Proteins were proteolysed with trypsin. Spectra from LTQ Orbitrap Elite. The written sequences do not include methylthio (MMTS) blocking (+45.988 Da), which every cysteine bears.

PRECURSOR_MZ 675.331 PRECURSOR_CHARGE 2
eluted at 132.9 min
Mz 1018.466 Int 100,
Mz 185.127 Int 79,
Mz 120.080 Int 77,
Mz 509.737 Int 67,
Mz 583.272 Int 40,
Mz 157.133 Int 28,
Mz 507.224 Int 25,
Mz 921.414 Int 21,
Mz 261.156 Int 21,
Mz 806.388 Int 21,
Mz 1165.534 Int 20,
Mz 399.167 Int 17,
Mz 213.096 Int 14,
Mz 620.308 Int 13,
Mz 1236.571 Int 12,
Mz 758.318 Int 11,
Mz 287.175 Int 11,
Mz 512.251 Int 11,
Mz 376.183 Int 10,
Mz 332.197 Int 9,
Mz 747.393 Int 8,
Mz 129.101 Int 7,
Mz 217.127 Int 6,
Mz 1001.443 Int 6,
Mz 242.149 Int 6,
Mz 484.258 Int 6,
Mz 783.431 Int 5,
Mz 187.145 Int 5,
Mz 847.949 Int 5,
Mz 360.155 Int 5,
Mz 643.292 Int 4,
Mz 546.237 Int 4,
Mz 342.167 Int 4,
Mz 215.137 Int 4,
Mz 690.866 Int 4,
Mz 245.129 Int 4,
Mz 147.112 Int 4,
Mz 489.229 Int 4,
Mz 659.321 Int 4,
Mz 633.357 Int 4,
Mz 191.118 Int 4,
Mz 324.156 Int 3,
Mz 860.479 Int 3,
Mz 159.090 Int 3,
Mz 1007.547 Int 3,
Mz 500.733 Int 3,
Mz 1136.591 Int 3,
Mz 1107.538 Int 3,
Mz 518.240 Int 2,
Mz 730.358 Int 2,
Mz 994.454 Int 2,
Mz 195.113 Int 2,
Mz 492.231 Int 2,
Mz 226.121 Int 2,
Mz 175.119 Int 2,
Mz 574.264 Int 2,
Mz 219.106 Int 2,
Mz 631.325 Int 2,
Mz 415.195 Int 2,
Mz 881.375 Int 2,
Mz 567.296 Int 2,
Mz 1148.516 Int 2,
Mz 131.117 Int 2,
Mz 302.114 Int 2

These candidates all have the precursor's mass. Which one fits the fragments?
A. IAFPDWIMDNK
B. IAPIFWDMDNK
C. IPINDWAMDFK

IAFPDWIMDNK (A).

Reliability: confident
Peaks accounted for:
120.080: imm(F)
129.101: y1-H2O+
147.112: y1+
157.133: a2+
159.090: imm(W)
185.127: b2+
245.129: internal FP
261.156: y2+
302.114: internal DW
332.197: b3+
360.155: internal FPD
376.183: y3+
399.167: internal PDW
415.195: internal DWI
500.733: y8-H2O++
507.224: y4+
509.737: y8++
512.251: internal PDWI
546.237: internal FPDW
574.264: y9-H2O++
583.272: y9++
620.308: y5+
643.292: internal PDWIM
730.358: b6+
758.318: internal PDWIMD
806.388: y6+
921.414: y7+
1001.443: y8-NH3+
1018.466: y8+
1148.516: y9-NH3+
1165.534: y9+
1236.571: y10+